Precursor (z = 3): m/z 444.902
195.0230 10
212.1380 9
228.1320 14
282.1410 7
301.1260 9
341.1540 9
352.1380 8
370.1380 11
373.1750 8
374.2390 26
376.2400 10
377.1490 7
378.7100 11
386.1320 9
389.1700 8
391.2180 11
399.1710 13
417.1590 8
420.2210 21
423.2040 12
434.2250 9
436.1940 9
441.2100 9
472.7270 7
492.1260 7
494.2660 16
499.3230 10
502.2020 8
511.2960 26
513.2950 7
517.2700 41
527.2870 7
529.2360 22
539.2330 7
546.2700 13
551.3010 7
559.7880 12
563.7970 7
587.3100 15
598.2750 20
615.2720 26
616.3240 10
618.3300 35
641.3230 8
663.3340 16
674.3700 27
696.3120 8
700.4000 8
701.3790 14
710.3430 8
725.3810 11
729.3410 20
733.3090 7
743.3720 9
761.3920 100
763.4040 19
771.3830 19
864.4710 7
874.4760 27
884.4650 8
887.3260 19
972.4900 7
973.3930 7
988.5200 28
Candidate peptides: {"SGSLNISYHNLK": "very strong, 99%"}
Mods: none
Chemical formula: C58H93N17O19
Monoisotopic mass: 1331.6834 Da
Bonds covered: 6 of 11
Organism: Flavobacterium johnsoniae
Observed mass: 1331.684 Da
Peak assignments:
mz,ion
761.3920,y(6)
988.5200,y(8)
874.4760,y(7)
511.2960,y(4)
374.2390,y(3)
494.2660,y(4)-NH3
441.2100,b(5)-H2O
502.2020,int. SYHN
641.3230,b(7)-H2O
551.3010,y(9)++

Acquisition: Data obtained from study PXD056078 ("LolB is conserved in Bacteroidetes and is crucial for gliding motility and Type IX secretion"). The sample under study is from Flavobacterium johnsoniae. The protein sample was treated with trypsin for digestion. MS used: timsTOF Pro.